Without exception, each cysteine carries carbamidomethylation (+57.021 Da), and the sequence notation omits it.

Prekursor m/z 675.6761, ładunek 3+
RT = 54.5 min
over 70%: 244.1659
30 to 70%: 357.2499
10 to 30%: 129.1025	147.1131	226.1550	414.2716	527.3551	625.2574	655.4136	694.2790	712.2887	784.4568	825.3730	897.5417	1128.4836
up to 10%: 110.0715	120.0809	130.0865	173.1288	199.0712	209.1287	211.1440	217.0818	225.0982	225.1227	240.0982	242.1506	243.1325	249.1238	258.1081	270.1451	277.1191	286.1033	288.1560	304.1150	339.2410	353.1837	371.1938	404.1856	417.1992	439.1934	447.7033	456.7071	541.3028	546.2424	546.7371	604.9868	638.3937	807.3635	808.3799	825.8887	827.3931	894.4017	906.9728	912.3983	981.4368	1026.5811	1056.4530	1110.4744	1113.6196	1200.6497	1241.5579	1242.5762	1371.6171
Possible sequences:
1) HSVDGESLSSELQ[Deamidated]QLGLPK, 98%
Formula: C86H141N23O33; Calculated mass: 2024.0062 Da; Explained intensity: 92%; Cleavages seen: 15 of 18; Precursor neutral mass: 2024.006 Da; Residues whose order the peaks leave open: H1-S2, V3-D4, G5-E6
Peak labels:
mz,ion
147.11,y1
244.17,y2
357.25,y3
414.27,y4
527.36,y5
655.41,y6
784.46,y7
897.54,y8
1026.58,y9
1113.62,y10
1200.65,y11
225.10,b2
439.19,b4
625.26,b6
712.29,b7
825.37,b8
912.40,b9
456.71,b9^2
1128.48,b11
1241.56,b12
129.10,y1-18
130.09,y1-17
226.16,y2-18
339.24,y3-18
638.39,y6-17
694.28,b7-18
807.36,b8-18
404.19,b8-18^2
894.40,b9-18
447.70,b9-18^2
981.44,b10-18
1110.47,b11-18
825.89,b16-18^2
199.07,internal ES-18
211.14,internal LP
217.08,internal ES
225.12,internal EL-18
242.15,internal QL
243.13,internal EL
258.11,internal Q[Deamidated]Q
270.15,internal SLS-18
286.10,internal SSE-18
288.16,internal SLS
304.12,internal SSE
371.19,internal LQ[Deamidated]Q
417.20,internal ESLS
110.07,H immonium

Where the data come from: Species sampled: Homo sapiens. Digested with trypsin. Method used for fragmentation: HCD.